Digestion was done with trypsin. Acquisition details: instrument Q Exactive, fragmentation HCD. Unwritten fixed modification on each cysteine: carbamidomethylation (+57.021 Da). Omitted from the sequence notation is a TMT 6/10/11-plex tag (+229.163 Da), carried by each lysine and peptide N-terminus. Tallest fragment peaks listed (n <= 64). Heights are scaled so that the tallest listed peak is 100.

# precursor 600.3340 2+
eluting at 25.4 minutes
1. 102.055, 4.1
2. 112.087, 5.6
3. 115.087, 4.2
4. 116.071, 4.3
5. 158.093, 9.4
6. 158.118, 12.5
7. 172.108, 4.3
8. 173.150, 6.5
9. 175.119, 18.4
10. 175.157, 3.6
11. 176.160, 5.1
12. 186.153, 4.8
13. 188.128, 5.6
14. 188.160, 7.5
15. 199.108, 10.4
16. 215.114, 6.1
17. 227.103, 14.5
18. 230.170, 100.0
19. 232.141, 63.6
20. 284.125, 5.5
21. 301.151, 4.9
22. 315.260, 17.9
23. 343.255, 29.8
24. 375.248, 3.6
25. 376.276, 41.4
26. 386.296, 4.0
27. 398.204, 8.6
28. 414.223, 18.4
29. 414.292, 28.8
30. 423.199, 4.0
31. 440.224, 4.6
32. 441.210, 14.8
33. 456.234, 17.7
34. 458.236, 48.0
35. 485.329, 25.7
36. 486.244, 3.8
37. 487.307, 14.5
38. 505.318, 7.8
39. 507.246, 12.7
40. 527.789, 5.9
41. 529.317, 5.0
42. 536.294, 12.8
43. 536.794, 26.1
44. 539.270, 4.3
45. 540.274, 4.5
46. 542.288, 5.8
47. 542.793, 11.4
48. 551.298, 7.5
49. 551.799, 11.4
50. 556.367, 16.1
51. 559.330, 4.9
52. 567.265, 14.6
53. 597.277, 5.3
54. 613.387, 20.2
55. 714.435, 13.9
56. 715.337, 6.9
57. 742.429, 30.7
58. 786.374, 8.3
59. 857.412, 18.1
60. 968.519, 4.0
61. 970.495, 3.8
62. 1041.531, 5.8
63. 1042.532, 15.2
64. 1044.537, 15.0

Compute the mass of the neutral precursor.
Mass (neutral) 1198.653 Da, computed as (m/z − 1.00728) × 2.

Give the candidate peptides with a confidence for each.
LAAAGEPEGR - firm

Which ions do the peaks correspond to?
  230.170 intact tag
  232.141 y2+
  458.236 y4+
  742.429 b6+
  343.255 b1+
  414.292 b2+
  485.329 b3+
  613.387 b5+
  175.119 y1+
  857.412 y9+
  315.260 a1+
  556.367 b4+
  441.210 y4-NH3+
  227.103 int EP
  714.435 a6+
  199.108 int EP-CO
  158.093 y1-NH3+
  786.374 y8+
  715.337 y7+
  215.114 y2-NH3+
  112.087 immonium R-NH3
  284.125 int GEP
  440.224 y4-H2O+
  102.055 immonium E
  386.296 a2+
  968.519 b8+

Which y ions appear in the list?
y1, y2, y4, y7, y8 and y9.